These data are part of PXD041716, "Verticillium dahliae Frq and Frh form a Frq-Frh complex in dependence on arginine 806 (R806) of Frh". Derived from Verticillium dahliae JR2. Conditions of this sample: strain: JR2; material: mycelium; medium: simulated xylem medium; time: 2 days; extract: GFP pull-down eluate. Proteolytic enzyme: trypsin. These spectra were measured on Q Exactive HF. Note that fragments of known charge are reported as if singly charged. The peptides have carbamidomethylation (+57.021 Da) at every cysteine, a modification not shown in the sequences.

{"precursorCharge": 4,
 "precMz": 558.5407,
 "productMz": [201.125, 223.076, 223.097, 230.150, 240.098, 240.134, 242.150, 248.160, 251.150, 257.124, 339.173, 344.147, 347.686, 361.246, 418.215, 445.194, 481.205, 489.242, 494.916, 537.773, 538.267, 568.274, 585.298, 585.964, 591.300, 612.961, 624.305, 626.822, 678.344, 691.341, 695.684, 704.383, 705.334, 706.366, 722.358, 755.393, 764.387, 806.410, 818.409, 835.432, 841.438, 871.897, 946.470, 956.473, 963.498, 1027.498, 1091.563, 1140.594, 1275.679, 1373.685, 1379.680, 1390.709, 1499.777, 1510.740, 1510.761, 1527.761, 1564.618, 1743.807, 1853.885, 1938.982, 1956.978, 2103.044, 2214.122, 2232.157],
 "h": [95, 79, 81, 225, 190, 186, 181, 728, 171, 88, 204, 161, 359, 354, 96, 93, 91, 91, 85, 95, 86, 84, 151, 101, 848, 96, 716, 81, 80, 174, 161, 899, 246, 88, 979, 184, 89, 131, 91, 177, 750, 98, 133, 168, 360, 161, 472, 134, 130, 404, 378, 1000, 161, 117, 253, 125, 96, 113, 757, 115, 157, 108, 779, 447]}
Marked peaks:
248.160 y2
361.246 y3
591.300 y5
704.383 y6
841.438 y7
956.473 y8
1027.498 y9
1140.594 y10
755.393 y13++
2103.044 y18
585.298 b5
722.358 b6
835.432 b7
963.498 b8
1091.563 b9
1275.679 b11
1390.709 b12
1527.761 b13
764.387 b13++
585.964 b15+++
624.305 b16+++
695.684 b18+++
1379.680 y12-NH3
1956.978 y17-NH3
240.134 b2-H2O
568.274 b5-NH3
705.334 b6-NH3
818.409 b7-NH3
946.470 b8-NH3
537.773 b9-NH3++
1373.685 b12-NH3
1510.740 b13-NH3
1853.885 b16-NH3
230.150 a2
1499.777 a13
242.150 internal-LQ
251.150 internal-HL
257.124 internal-QQ
344.147 internal-IDD
445.194 internal-DDIT
481.205 internal-DHID
Candidate peptides:
1. KEQQAHLQQLADHIDDITK	99%
PTMs: none; Elemental formula: C95H155N29O33; Calculated mass: 2230.1342 Da; Precursor error: -0.2 ppm; Bond coverage: 15 of 18; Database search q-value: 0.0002; Source protein: ATPase inhibitor, mitochondrial (VDGE_04455, A0A444S3M9); Protein's organism: Verticillium dahliae; Neutral mass: 2230.134 Da; Termini: one end was not made by the enzyme